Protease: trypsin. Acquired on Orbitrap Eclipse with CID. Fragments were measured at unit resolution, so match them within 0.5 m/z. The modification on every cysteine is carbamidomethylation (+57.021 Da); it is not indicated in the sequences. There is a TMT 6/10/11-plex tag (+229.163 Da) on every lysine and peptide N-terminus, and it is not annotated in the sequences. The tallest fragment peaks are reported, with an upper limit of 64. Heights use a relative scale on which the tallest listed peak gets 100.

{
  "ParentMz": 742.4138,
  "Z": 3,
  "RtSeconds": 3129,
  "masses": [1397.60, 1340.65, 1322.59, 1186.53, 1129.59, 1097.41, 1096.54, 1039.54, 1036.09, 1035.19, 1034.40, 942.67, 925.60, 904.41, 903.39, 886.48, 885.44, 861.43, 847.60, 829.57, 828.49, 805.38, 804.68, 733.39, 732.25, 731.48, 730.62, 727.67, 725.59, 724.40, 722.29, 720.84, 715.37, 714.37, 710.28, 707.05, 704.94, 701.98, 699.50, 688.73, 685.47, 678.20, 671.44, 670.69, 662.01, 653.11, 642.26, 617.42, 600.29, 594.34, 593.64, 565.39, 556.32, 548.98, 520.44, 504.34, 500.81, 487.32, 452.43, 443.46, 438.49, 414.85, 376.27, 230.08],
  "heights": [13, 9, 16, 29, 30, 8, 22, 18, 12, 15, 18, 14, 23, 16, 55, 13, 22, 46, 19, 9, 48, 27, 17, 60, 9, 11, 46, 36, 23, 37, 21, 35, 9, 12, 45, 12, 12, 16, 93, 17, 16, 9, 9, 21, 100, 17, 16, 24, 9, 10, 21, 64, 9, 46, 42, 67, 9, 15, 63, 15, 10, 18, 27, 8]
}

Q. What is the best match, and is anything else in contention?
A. RSSITEPEGPGGPNIQK - firm, 99%

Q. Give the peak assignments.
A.
y1: 376.27
y2: 504.34
y3: 617.42
y4: 731.48
y5: 828.49
y5++: 414.85
y7: 942.67
y8: 1039.54
y8++: 520.44
y9: 1096.54
y9++: 548.98
y11++: 662.01
b6: 903.39
b6++: 452.43
b7++: 500.81
b8: 1129.59
b8++: 565.39
b9: 1186.53
b9++: 593.64
b10++: 642.26
b11: 1340.65
b11++: 670.69
b12: 1397.60
b12++: 699.50
b14++: 805.38
b15++: 861.43
b16++: 925.60
y2-NH3: 487.32
y4-NH3: 714.37
b8-H2O++: 556.32
y6++ or b6-H2O++: 443.46
y6 or b6-H2O: 885.44
y11 or b11-H2O: 1322.59
y5 13C: 829.57
b6 13C: 904.41
y9 13C: 1097.41

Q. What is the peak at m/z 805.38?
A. m/z 805.38 represents b14++, namely the first 14 residues (RSSITEPEGPGGPN), charge 2+.